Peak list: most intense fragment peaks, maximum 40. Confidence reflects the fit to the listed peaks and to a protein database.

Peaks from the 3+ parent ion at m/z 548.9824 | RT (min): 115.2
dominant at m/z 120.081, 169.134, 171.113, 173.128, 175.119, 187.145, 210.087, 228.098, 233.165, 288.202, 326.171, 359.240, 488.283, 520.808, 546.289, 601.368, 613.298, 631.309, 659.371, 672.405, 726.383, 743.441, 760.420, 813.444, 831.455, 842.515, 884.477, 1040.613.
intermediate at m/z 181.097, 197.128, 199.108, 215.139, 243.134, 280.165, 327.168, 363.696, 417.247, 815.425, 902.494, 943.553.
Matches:
1) GSTVLFPTVAALEALR (confidence 99%)
Precursor mass error: +0.4 ppm
Bonds covered: 10 of 15
From protein: Cystathionine beta-lyase (metC, A0ABX6EDY7)
Location: 39-54
Fragment assignments:
* 175.119 = y1
* 288.202 = y2
* 359.240 = y3
* 488.283 = y4
* 601.368 = y5
* 672.405 = y6
* 743.441 = y7
* 842.515 = y8
* 943.553 = y9
* 1040.613 = y10
* 520.808 = y10++
* 902.494 = b9
* 228.098 = b3-H2O
* 327.168 = b4-H2O
* 884.477 = b9-H2O
* 171.113 = VA internal
* 181.097 = PT-H2O internal
* 199.108 = PT internal
* 215.139 = LE-CO internal
* 243.134 = LE internal
* 120.081 = Imm-F

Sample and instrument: The biological material was derived from Methylocystis hydrogenophila. Cell pellets lysed by sonication in 2% sodium deoxycholate with TCEP at 95 °C, alkylated with iodoacetamide, digested with LysC and trypsin, SDC removed with TFA, C18 desalted; label-free LC-MS/MS on Q Exactive. Protease used: trypsin. Source instrument: Q Exactive.